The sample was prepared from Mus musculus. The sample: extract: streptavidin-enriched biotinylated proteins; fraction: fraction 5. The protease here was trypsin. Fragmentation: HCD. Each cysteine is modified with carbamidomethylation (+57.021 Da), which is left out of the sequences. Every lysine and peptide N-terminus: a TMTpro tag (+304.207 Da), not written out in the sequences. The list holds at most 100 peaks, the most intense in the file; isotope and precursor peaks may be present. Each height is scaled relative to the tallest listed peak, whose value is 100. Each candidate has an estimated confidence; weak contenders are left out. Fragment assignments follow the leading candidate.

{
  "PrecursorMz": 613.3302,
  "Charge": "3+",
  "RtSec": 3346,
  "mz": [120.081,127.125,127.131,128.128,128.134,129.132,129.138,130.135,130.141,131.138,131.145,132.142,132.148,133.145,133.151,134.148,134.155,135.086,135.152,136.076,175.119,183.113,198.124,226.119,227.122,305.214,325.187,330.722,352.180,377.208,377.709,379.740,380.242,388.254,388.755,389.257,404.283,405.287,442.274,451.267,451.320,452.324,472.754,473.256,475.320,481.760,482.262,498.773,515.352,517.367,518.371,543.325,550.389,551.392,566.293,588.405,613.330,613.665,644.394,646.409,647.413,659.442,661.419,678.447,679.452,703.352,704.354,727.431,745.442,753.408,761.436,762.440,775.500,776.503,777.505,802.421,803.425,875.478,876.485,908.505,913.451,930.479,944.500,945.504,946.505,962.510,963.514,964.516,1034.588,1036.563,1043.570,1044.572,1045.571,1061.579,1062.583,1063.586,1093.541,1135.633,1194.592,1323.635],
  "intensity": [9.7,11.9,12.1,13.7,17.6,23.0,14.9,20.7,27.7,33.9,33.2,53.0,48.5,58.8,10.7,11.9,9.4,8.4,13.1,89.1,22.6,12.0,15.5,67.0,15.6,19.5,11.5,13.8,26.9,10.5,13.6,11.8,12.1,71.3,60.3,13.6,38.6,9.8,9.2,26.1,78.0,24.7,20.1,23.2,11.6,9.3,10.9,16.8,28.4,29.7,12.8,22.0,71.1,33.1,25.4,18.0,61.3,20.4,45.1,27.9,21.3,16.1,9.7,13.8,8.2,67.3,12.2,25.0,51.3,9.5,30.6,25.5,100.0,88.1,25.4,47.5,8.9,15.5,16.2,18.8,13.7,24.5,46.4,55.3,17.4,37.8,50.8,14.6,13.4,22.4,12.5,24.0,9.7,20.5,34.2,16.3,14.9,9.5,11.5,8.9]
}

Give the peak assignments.
* 136.076 = imm. Y
* 703.352 = y(5)
* 613.330 = p+++
* 133.145 = reporter ion
* 132.142 = reporter ion
* 745.442 = b(4)
* 132.148 = reporter ion
* 802.421 = y(6)
* 644.394 = b(3)
* 131.138 = reporter ion
* 131.145 = reporter ion
* 515.352 = b(2)
* 130.141 = reporter ion
* 352.180 = y(5)++
* 451.267 = y(3)
* 566.293 = y(4)
* 727.431 = b(4)-H2O
* 930.479 = y(7)
* 129.132 = reporter ion
* 175.119 = y(1)
* 1036.563 = b(6)
* 130.135 = reporter ion
* 613.665 = p+++ M+1
* 305.214 = tag ion
* 908.505 = b(5)
* 128.134 = reporter ion
* 1093.541 = y(8)
* 129.138 = reporter ion
* 128.128 = reporter ion
* 913.451 = y(7)-NH3
* 135.152 = reporter ion
* 704.354 = y(5) M+1
* 127.131 = reporter ion
* 134.148 = reporter ion
* 127.125 = reporter ion
* 1194.592 = y(9)
* 133.151 = reporter ion
* 1135.633 = b(7)
* 134.155 = reporter ion
* 803.425 = y(6) M+1
* 1323.635 = y(10)

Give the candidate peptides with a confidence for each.
PIETYQVHDYLR
Confidence: 99%

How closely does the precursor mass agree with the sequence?
Using the theoretical m/z of 613.3304, one obtains an error of -0.4 ppm.

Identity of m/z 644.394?
Peak at m/z 644.394, assigned b(3): the first 3 residues (PIE), charge 1+.

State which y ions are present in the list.
y1, y3, y4, y5, y6, y7, y8, y9 and y10.